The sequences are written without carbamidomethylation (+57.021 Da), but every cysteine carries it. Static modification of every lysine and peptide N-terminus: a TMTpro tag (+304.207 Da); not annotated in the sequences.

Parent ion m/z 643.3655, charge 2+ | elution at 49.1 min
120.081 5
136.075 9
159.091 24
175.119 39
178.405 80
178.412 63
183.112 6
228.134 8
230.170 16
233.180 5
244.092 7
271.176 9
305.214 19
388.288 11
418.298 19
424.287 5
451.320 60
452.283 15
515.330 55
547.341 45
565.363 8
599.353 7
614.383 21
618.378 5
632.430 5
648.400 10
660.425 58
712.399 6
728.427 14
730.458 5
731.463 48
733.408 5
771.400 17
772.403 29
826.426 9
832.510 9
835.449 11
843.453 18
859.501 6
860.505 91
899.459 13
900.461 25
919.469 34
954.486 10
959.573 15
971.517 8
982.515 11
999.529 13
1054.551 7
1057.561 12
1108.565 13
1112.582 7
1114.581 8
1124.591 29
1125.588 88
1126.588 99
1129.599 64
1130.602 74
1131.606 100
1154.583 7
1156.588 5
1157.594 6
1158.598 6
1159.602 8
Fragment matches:
ion	m/z
y1 +R	175.12
y4 +QVL	515.33
b1 +F	452.28
b2 +F	599.35
b4 +GD	771.40
b5 +Q	899.46
y2-NH3	271.18
a1	424.29
immonium F	120.08
cleaved tag	305.21
Call: FFGDQVLR
Assignment confidence: highly likely
Molecular formula: C54[13C]7H93N13[15N]2O15
Calculated mass: 1284.7151 Da
Precursor error: +1.0 ppm
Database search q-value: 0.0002
Measured neutral mass: 1284.716 Da

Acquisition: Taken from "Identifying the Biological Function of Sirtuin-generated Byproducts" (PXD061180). Sample from Homo sapiens. The sample: strain: HCT116; material: cell lysate; extract: soluble fraction after 48-58 °C heat gradient; multiplexed treatments: water control, O-acetyl-ADP-ribose, ADP-ribose, nicotinamide, NAD, AMP (1 mM each). Digested with trypsin. Acquisition: HCD on Orbitrap Fusion Lumos.